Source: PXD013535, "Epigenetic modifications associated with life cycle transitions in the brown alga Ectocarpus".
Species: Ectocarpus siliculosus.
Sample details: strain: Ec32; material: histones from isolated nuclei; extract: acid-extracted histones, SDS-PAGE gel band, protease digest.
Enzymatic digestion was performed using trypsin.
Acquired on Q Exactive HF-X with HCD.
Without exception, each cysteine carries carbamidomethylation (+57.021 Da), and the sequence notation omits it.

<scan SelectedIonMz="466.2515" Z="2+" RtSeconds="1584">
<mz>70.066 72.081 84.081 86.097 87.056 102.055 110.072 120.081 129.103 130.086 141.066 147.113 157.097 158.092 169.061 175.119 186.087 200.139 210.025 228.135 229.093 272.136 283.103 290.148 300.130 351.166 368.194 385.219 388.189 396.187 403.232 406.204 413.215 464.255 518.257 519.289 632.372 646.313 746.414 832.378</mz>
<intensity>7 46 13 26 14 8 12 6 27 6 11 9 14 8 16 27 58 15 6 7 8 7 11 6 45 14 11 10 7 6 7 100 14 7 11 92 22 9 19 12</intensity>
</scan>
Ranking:
1. ANNLIGSSR (very strong)
Modified residues: none
Elemental formula: C37H66N14O14
Precursor error: +0.2 ppm
Cleavages seen: 5 of 8
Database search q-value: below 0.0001
Protein match: Ribosomal protein L15 (Esi_0005_0174, D8LNT0)
Residues: 181-189
Precursor neutral mass: 930.488 Da
Order taken from the database: A1-N2, G6-S8
Fragment assignments: 175.119 -> y1 | 406.204 -> y4 | 519.289 -> y5 | 632.372 -> y6 | 746.414 -> y7 | 186.087 -> b2 | 300.130 -> b3 | 413.215 -> b4 | 388.189 -> y4-H2O | 169.061 -> b2-NH3 | 283.103 -> b3-NH3 | 396.187 -> b4-NH3 | 158.092 -> a2 | 272.136 -> a3 | 385.219 -> a4 | 200.139 -> int. NL-CO | 228.135 -> int. NL | 229.093 -> int. NN | 86.097 -> immonium L/I | 87.056 -> immonium N